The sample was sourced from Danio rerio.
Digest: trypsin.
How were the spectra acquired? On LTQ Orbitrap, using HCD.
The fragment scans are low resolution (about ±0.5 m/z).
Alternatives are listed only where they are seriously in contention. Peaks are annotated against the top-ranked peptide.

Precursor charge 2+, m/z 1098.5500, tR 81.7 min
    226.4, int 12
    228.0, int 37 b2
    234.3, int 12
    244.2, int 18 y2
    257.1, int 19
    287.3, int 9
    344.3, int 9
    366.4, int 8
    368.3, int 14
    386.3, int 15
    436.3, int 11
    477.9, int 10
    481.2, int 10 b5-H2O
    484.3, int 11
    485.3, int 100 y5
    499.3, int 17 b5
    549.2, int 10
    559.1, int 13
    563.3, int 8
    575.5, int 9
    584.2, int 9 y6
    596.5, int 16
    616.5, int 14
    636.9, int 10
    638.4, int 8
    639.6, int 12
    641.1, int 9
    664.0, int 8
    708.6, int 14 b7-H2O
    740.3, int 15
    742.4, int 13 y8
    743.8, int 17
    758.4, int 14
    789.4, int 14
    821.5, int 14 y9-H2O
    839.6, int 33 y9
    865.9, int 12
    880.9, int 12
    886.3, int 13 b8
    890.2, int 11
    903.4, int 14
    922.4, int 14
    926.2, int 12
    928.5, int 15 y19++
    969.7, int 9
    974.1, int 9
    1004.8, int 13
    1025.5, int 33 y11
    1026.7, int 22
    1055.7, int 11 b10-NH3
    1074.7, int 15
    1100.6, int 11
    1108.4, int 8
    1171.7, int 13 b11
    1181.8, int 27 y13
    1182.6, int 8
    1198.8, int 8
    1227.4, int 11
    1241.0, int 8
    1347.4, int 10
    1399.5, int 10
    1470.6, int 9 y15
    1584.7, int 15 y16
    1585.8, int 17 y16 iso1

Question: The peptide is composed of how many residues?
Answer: Residues: 22.

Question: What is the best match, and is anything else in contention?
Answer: INISALNC[Carbamidomethyl]EGVGEPASVPGSPK (prob. 0.99)

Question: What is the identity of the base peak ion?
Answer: m/z 485.3 corresponds to y5, i.e. the last 5 residues (PGSPK), charge 1+.

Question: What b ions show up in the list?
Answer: b2, b5, b8 and b11.

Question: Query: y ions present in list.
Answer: y2, y5, y6, y8, y9, y11, y13, y15, y16 and y19.